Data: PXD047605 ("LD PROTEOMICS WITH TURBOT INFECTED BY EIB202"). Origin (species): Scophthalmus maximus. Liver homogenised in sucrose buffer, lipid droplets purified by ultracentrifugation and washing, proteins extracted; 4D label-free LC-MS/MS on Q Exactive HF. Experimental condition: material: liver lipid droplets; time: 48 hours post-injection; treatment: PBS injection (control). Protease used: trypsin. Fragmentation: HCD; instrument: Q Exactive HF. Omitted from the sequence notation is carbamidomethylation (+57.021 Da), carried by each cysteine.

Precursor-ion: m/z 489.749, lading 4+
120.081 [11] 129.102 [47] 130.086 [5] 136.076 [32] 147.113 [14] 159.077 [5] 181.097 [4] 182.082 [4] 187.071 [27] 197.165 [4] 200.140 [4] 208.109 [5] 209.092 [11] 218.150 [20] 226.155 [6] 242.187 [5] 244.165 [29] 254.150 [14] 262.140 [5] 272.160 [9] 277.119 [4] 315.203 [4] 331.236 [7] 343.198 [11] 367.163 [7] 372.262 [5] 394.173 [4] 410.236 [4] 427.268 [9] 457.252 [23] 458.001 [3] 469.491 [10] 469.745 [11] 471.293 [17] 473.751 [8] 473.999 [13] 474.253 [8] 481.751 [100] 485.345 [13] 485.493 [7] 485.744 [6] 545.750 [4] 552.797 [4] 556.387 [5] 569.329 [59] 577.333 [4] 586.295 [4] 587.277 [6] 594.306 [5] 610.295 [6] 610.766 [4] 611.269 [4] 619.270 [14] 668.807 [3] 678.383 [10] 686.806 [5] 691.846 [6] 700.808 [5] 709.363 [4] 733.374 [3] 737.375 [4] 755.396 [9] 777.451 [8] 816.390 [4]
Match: KINAM[Oxidation]YDHTM[Oxidation]YALKPK - very strong
PTMs: oxidation on M5 and oxidation on M10 | Calculated mass: 1954.9645 Da | Matched intensity: 37% | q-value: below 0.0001 | Measured neutral mass: 1954.967 Da
Explained peaks: y1-H2O at 129.102, y1-NH3 at 130.086, imm. Y at 136.076, y1 at 147.113, y2-H2O at 226.155, b2 at 242.187, y2 at 244.165, y3 at 372.262, b4-NH3 at 410.236, b4 at 427.268, precursor-CH4SO++++ at 473.751, precursor-CH4SO++++ isotope at 473.999, precursor-CH4SO++++ 2nd isotope at 474.253, y4 at 485.345, precursor-NH3++++ at 485.493, precursor-NH3++++ isotope at 485.744, b9++ at 545.750, y9++ at 552.797, y5 at 556.387, b10-NH3++ at 610.766, b10-NH3++ isotope at 611.269, b10++ at 619.270, y11++ at 691.846, b11++ at 700.808, b6 at 737.375